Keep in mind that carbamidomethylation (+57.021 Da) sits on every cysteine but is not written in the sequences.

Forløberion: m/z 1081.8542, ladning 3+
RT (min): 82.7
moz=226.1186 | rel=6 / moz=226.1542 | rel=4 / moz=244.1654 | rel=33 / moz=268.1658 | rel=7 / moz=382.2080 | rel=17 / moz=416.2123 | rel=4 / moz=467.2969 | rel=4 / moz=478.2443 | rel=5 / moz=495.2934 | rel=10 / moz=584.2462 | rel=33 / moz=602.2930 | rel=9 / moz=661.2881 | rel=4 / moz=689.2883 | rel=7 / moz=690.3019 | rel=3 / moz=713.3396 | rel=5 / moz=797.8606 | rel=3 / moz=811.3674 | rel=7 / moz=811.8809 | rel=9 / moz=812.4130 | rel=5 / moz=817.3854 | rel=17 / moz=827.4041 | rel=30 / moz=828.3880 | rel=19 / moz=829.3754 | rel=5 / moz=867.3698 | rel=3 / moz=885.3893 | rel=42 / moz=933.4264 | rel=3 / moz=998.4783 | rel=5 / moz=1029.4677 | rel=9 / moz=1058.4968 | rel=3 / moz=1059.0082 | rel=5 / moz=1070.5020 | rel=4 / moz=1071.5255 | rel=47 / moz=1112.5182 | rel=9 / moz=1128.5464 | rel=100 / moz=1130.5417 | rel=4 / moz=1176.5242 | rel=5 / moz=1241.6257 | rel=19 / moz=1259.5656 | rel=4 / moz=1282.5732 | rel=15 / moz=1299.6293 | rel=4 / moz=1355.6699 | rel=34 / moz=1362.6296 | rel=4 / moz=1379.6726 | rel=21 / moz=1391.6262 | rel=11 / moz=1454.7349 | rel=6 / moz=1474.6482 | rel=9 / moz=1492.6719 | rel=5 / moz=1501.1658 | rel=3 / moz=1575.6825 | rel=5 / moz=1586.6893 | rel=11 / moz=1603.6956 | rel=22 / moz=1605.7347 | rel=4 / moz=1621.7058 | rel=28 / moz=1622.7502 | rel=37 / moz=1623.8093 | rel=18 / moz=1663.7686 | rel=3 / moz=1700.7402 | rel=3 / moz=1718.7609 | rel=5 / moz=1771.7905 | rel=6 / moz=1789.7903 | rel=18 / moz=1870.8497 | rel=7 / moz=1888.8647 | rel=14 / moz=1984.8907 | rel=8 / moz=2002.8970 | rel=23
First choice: [Glu->pyro-Glu]-ELDPDHKPDFTNTEPAVNIGPFPQWGDPK (prob. 55%)
Ion assignments:
- 1128.5464: y10
- 1071.5255: y9
- 1355.6699: y12
- 584.2462: internal PQWGD
- 244.1654: y2
- 827.4041: y7
- 1621.7058: b14
- 2002.8970: b18
- 1603.6956: b14-H2O
- 1241.6257: y11
- 1789.7903: b16
- 382.2080: internal PAVN
- 817.3854: b7
- 1888.8647: b17
- 1391.6262: b12
- 495.2934: internal PAVNI
- 602.2930: y5
- 1474.6482: b13-H2O
- 1029.4677: b9
- 1984.8907: b18-H2O
- 689.2883: b6
- 268.1658: internal PAV
- 811.3674: b14++
- 1870.8497: b17-H2O
- 1454.7349: y13
- 1771.7905: b16-H2O
- 226.1186: internal PQ
- 1718.7609: b15
- 713.3396: internal PFPQWG
- 1492.6719: b13
- 1176.5242: b10
- 416.2123: y4
- 661.2881: a6
- 1259.5656: b11-H2O
- 226.1542: y2-H2O
- 1058.4968: b19++
- 1700.7402: b15-H2O

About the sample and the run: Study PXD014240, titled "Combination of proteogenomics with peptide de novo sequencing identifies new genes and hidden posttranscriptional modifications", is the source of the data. The specimen is from Sordaria macrospora. Experimental condition: strain: R19027 (wild type); genotype: wild type; genome: PRJNA391581; material: mycelium; time: 7 days; medium: BMM liquid medium; method: trypsin digestion, pH 8. Peptides were generated by digestion with trypsin.